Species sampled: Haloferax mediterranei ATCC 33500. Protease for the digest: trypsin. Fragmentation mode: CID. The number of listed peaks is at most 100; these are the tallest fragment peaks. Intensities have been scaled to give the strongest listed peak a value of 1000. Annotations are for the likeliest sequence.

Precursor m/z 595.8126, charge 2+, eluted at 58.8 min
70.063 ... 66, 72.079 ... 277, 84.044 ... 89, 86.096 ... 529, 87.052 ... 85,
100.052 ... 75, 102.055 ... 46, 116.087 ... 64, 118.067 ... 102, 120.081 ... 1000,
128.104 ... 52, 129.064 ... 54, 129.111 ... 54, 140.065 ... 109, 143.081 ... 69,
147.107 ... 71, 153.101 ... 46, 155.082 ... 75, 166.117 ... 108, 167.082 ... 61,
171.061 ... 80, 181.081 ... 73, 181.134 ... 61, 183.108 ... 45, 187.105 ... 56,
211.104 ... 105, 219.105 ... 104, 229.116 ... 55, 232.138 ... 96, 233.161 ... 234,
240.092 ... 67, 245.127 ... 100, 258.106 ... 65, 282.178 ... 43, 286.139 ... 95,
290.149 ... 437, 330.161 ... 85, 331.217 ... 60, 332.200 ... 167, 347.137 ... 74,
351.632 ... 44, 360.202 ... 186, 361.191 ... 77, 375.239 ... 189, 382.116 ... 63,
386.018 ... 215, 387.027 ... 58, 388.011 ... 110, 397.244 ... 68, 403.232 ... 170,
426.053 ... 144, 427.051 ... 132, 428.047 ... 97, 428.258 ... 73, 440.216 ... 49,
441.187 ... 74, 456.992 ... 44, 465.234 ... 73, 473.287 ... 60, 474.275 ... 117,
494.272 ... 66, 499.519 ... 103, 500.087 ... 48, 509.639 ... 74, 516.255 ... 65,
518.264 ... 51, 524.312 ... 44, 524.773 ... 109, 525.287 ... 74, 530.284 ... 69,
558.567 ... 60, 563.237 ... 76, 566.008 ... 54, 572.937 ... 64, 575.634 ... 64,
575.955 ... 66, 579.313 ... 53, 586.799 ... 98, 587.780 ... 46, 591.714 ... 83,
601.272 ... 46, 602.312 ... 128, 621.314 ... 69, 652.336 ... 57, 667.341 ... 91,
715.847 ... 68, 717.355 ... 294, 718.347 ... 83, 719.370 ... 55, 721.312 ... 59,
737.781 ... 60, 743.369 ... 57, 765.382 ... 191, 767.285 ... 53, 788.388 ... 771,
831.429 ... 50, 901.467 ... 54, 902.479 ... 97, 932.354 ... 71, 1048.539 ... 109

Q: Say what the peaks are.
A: y2 +GR = 232.138, y4 +GA = 360.202, y5 +L = 473.287, y7 +DE = 717.355, y8 +A = 788.388, y9 +I = 901.467, y10 +F = 1048.539, y10^2 = 524.773, b2 +AA = 143.081, b3 +F = 290.149, b4 +I = 403.232, b5 +A = 474.275, b7 +DE = 718.347, b8 +L = 831.429, y10-NH3^2 = 516.255, a4 = 375.239, p-H2O^2 = 586.799, imm(E-H2O) = 84.044, imm(L/I) = 86.096, imm(E) = 102.055, imm(F) = 120.081

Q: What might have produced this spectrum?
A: {"AAFIADELGAGR": 0.99}

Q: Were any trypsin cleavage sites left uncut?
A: Zero missed sites.

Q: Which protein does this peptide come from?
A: 6-hydroxymethyl-7,8-dihydropterin pyrophosphokinase (mptE, I3R8L5), residues 161 to 172.

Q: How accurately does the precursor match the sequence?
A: The calculated value is m/z 595.8118, and the resulting error is +1.3 ppm.

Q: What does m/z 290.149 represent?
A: Assignment for m/z 290.149: b3, i.e. the first 3 residues (AAF), charge 1+.